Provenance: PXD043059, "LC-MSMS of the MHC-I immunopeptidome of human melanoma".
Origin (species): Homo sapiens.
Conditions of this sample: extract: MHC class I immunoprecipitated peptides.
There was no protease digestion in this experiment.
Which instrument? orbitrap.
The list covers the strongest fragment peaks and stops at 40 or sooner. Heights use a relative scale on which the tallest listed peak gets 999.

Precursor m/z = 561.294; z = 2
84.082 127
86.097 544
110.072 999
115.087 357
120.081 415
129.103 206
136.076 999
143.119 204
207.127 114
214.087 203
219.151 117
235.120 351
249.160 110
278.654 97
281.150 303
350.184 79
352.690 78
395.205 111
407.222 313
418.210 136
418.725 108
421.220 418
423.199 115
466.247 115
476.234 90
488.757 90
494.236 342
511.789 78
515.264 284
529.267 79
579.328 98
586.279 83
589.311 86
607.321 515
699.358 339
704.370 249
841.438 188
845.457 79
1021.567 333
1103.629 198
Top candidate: GLDHAIPHYV
Confidence: 0.99
Chemical formula: C52H76N14O14 | Calculated monoisotopic mass: 1120.5665 Da | Protein match: G-protein coupled receptor 143 (GPR143, P51810) | Residues: 187-196 | Protein's organism: Homo sapiens | Residues whose order the peaks leave open: G1-L2, Y9-V10
Peak identities: 281.150 [y2] | 418.210 [y3] | 515.264 [y4] | 418.725 [y7 2+] | 476.234 [y8 2+] | 423.199 [b4] | 494.236 [b5] | 607.321 [b6] | 704.370 [b7] | 352.690 [b7 2+] | 841.438 [b8] | 421.220 [b8 2+] | 589.311 [b6-H2O] | 143.119 [a2] | 395.205 [a4] | 579.328 [a6] | 235.120 [int. PH] | 86.097 [Imm-L/I] | 110.072 [Imm-H] | 136.076 [Imm-Y]